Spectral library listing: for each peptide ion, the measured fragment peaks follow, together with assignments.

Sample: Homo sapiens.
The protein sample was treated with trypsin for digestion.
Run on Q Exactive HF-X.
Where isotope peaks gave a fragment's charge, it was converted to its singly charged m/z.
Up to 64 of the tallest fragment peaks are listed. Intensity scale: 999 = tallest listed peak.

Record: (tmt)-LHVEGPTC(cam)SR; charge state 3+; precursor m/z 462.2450
102.055 96 imm. E
110.071 513 imm. H
112.087 46 imm. R-NH3
116.071 40
136.076 64
155.082 40 internal GP
155.118 173
158.093 65 y1-NH3
169.097 42
171.113 48
173.150 57
175.119 237 y1
188.160 36
198.059 80
201.124 58
203.122 147
214.928 70
219.117 101
226.663 440
230.171 850 cleaved tag
231.117 70
240.661 303 b2++
247.197 40
248.181 39
262.152 54 y2
279.084 42
294.870 36
313.244 36
315.260 222 a1
344.259 64
359.029 64
376.277 222
377.207 44
378.152 51
387.269 55
405.156 50 y3-NH3
422.182 89 y3
441.801 59
447.314 408
452.319 235 a2
480.314 999 b2
523.230 187 y4
546.383 238
551.388 60 a3
556.367 35
579.383 84 b3
620.284 202 y5
629.420 190
660.277 46 y6-NH3
677.305 424 y6
685.503 642
731.519 56
759.515 94
760.460 40
765.447 57 b5
771.516 37
788.336 101 y7-H2O
806.348 207 y7
815.540 158
967.589 48
973.610 52
1033.589 46
1424.867 62
1627.005 94
Confidence: high, 99%

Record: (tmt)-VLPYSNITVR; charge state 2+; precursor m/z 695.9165
101.071 288
102.055 99
110.072 326
112.087 55 imm. R-NH3
120.081 177
136.076 90 imm. Y
158.093 146 y1-NH3
173.150 62
175.120 534 y1
186.154 56
188.160 56
197.129 114
201.124 56
214.156 54
215.140 55
225.124 71
230.171 999 cleaved tag
240.099 68
241.083 88
242.151 92
243.135 53
248.182 64
258.109 73
301.245 297 a1
305.162 62
322.188 62
329.240 511 b1
353.183 70
376.277 91
436.232 105
442.324 278 b2
446.246 69
462.199 59
547.369 85
559.330 57
565.275 121
575.284 56
587.430 87
702.442 61 b4
750.495 146
804.365 59
805.350 90
822.376 147
869.568 216
897.563 544
903.518 110 b6
935.461 110
949.513 325 y8
1006.627 568
1034.622 996
1046.495 64
1062.598 165 y9
1077.664 130
1105.659 755
1122.686 211
1161.666 59
1205.724 261
1232.699 161
1233.718 845
1235.708 287
1318.808 88
1346.805 228
1390.829 338 precursor
1474.862 160
Confidence: high, 99%

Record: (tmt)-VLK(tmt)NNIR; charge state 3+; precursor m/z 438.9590
101.071 30
102.055 43
110.072 289
112.087 80 imm. R-NH3
115.087 39
116.071 48
120.081 48
136.076 50
158.093 92 y1-NH3
173.150 53
175.120 503 y1
176.047 46
176.160 36
186.154 53
188.160 47
214.190 109
230.171 999 cleaved tag
248.182 46
261.137 31
271.176 31 y2-NH3
288.204 42 y2
301.245 74 a1
313.245 33
329.240 152 b1
343.253 29
367.230 83
376.277 281
385.221 34 y3-NH3
400.295 49 b3++
407.754 31
442.323 62 b2
443.821 32
454.263 50
457.316 45 b4++
473.330 105
488.311 54
504.336 50
505.338 113 b5-H2O++
506.283 44
516.292 30 y4
556.313 43
566.319 40
583.305 56
584.309 246
590.291 53
605.351 31
698.396 53
723.437 32
800.585 107
873.549 35 y5
914.629 183
987.636 75
1000.677 206
1001.616 184
1004.633 143
1007.631 80
1028.672 380
1086.706 100
1113.761 87
1143.724 123
1157.740 335
1160.750 712
1251.741 51
1315.870 865
Confidence: high, 99%

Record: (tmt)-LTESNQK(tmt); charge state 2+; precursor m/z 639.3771
101.071 25 imm. Q
110.071 105
112.087 20
115.087 25
136.076 43
141.103 18
155.082 24
155.126 41
156.123 37
157.098 31
158.093 22
158.131 23
158.137 31
167.082 20
173.150 72
175.119 148
175.157 37
176.160 49
184.109 17
185.093 18
186.153 49
188.160 50
212.104 18
215.700 31
229.167 23
230.171 999 cleaved tag
248.182 26
255.146 20
313.245 29
315.260 125 a1
343.255 133 b1
352.214 25
376.277 161 y1
386.260 24
388.231 37
430.288 22
433.298 20
444.302 62 b2
447.314 16
471.350 21
504.335 46 y2
545.352 31 a3
567.346 32
573.346 67 b3
575.295 17
613.390 20
617.365 19
618.381 28 y3
660.378 40 b4
705.412 79 y4
774.421 38 b5
834.456 37 y5
902.478 31 b6
920.492 42
935.502 108 y6
1048.587 56
1103.601 74
1120.622 360
1123.630 124
1213.669 84
1259.730 84
1277.749 807 precursor
1758.966 23
1761.949 21
Confidence: high, 99%